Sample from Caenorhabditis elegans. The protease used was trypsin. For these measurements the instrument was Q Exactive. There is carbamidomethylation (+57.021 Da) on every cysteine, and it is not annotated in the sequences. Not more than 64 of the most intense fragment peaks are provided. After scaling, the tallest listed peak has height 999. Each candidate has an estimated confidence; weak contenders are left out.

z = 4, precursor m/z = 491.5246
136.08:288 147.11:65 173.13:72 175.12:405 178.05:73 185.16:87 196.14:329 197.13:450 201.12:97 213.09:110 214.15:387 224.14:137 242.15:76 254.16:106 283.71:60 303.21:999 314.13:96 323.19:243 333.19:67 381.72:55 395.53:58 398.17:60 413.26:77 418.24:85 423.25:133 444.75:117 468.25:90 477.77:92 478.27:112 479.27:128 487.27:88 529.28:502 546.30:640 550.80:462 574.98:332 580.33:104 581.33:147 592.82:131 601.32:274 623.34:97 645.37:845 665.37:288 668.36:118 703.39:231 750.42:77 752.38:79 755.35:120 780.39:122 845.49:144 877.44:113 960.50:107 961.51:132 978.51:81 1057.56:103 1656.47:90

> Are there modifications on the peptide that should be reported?
No reportable modification.

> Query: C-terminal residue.
Residue: arginine (R).

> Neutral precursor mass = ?
Take the m/z, subtract 1.00728, multiply what remains by 4, and you get 1962.069 Da.

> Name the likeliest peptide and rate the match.
QLPRPQVSPDTVVQDKR
Est. probability: 99%

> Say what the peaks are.
173.13: TV-CO internal, 175.12: y1, 201.12: TV internal, 213.09: PD internal, 214.15: a2, 224.14: b2-H2O, 242.15: b2, 254.16: PR internal, 303.21: y2, 314.13: PDT internal, 323.19: y5++, 418.24: y3, 423.25: y7++, 444.75: b8-H2O++, 478.27: b4-NH3, 479.27: PRPQ internal, 487.27: precursor-NH3++++, 529.28: y9++, 546.30: y4, 550.80: b10-H2O++, 601.32: b11-H2O++, 645.37: y5, 665.37: PRPQVS internal, 703.39: b6-NH3, 845.49: y7, 1057.56: y9